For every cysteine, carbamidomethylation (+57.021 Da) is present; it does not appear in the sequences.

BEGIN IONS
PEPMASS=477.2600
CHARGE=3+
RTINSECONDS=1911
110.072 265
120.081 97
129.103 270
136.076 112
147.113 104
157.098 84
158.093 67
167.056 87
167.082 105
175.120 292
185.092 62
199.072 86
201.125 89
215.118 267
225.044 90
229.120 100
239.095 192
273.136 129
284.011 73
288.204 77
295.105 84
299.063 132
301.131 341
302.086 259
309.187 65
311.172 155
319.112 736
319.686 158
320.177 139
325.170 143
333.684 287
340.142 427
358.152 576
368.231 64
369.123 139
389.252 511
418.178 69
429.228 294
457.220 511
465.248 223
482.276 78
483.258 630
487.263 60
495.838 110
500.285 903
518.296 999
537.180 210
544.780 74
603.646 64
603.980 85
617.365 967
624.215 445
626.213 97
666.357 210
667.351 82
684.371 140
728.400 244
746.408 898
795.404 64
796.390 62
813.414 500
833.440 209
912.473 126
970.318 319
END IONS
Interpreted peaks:
m/z 157.10: internal PS-CO
m/z 158.09: y1-NH3
m/z 167.08: internal PS-H2O
m/z 175.12: y1
m/z 185.09: internal PS
m/z 201.13: internal LS
m/z 229.12: internal EV
m/z 288.20: y2
m/z 309.19: y5^2
m/z 333.68: b7-H2O^2
m/z 368.23: b4-H2O
m/z 389.25: y3
m/z 482.28: b5-H2O
m/z 483.26: b5-NH3
m/z 500.29: b5
m/z 518.30: y4
m/z 617.37: y5
m/z 666.36: b7-H2O
m/z 684.37: b7
m/z 728.40: y6-H2O
m/z 746.41: y6
m/z 795.40: b8-H2O
m/z 796.39: b8-NH3
m/z 813.41: b8
m/z 833.44: y7
Best hit: KGLSNPSEVETLR [fairly high, 90%]
Modified residues: none | Elemental formula: C60H104N18O22 | Theoretical neutral mass: 1428.7573 Da | Precursor error: +0.6 ppm | Share of listed intensity explained: 50% | Source protein: Retinoic acid receptor RXR-gamma (RXRG, P48443) | Order taken from the database: K1-N5

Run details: The analysed material came from Homo sapiens. The data were collected using HCD fragmentation.